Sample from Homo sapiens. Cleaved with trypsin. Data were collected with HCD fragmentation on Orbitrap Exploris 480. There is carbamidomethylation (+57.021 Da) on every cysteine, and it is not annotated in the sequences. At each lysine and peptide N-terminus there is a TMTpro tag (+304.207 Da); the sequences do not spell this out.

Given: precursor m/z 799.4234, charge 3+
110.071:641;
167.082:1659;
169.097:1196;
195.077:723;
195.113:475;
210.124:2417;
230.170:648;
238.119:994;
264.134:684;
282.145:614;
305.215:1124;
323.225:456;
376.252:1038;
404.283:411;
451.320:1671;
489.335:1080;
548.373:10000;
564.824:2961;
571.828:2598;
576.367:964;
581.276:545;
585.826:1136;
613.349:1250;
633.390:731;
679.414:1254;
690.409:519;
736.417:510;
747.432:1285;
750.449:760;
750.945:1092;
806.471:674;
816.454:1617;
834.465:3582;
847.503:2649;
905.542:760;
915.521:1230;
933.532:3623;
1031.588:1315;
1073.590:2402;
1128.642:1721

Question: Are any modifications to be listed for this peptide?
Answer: Yes. Mods: phosphorylation on S10.

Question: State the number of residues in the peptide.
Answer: 19 residues in total.

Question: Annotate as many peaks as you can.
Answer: 451.320 = y1+, 548.373 = y2+, 679.414 = y3+, 750.449 = y4+, 847.503 = y5+, 1031.588 = y7+, 1128.642 = y8+, 564.824 = y8++, 613.349 = y9++, 376.252 = b1+, 489.335 = b2+, 576.367 = b3+, 633.390 = b4+, 690.409 = b5+, 747.432 = b6+, 834.465 = b7+, 933.532 = b8+, 816.454 = b7-H2O+, 915.521 = b8-H2O+, 1073.590 = b10-H3PO4+, 806.471 = a7+, 905.542 = a8+, 169.097 = PA internal, 195.113 = PP internal, 264.134 = PPS-H2O internal, 282.145 = PPS internal, 581.276 = PPSPAM internal, 305.215 = intact tag

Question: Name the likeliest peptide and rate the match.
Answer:
1) ALSGGGSVAS(ph)PPPSPAMPK (prob. 99%)

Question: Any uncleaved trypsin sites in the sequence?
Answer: No site was missed.